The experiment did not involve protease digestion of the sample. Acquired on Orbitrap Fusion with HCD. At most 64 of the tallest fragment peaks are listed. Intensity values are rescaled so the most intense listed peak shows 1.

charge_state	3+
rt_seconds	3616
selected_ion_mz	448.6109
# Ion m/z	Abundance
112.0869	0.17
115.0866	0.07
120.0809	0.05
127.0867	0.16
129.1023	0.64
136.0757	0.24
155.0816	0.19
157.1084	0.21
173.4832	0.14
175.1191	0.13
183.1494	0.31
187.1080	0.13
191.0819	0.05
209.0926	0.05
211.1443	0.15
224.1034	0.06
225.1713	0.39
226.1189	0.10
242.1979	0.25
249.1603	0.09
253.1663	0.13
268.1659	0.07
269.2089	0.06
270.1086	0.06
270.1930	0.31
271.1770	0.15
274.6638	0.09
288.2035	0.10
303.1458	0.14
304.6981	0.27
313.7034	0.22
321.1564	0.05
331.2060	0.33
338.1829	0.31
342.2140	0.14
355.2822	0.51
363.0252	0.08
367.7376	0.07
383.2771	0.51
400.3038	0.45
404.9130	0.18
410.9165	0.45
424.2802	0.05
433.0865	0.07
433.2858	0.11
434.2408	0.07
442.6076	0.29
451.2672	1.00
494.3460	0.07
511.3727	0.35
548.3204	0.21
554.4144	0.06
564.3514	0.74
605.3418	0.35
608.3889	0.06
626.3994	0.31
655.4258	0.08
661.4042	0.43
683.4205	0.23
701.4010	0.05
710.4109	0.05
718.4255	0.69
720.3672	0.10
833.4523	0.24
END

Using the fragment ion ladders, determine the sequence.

Precursor m/z 448.6109, charge 3+, neutral mass 1342.811 Da.

y series (read from the C-terminus; start 19.018, water plus a proton):
y2 288.2035: +269.1857 = a gap that could be L/I + R
y3 451.2672: +163.0637 = Y
y4 564.3514: +113.0842 = L/I
y5 661.4042: +97.0528 = P
y6 718.4255: +57.0213 = G
y7 833.4523: +115.0268 = D
How far from the last y ion to MH+? 510.37 = unidentified residues

b-ion ladder, read starting at the N-terminus, from a single proton (1.007):
b2 270.1930: +269.1857 = a gap that could be L/I + R
b3 383.2771: +113.0841 = L/I
b4 511.3727: +128.0956 = K
b5 626.3994: +115.0267 = D
b6 683.4205: +57.0211 = G

These steps get as far as [269.1857]LKDGPLY[269.1857], leaving the gaps open. Read L as L or I.

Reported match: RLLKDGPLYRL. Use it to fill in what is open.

Gap 269.1857 -> RL (269.185)
Gap 269.1857 -> RL (269.185)
Peptide mass: 1342.809 Da (calculated).

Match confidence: 0.99
Peaks accounted for:
* 112.0869 = immonium R-NH3
* 127.0867 = b2-NH3²⁺
* 136.0757 = immonium Y
* 155.0816 = int. GP
* 183.1494 = int. PL-CO
* 211.1443 = int. PL
* 242.1979 = a2
* 253.1663 = b2-NH3
* 268.1659 = int. GPL
* 270.1086 = int. DGP
* 270.1930 = b2
* 271.1770 = y2-NH3
* 288.2035 = y2
* 304.6981 = b5-H2O²⁺
* 313.7034 = b5²⁺
* 331.2060 = y5²⁺
* 342.2140 = b6²⁺
* 355.2822 = a3
* 383.2771 = b3
* 434.2408 = y3-NH3
* 442.6076 = prec-H2O³⁺
* 451.2672 = y3
* 494.3460 = b4-NH3
* 511.3727 = b4
* 564.3514 = y4
* 608.3889 = b5-H2O
* 626.3994 = b5
* 655.4258 = a6
* 661.4042 = y5
* 683.4205 = b6
* 701.4010 = y6-NH3
* 718.4255 = y6
* 833.4523 = y7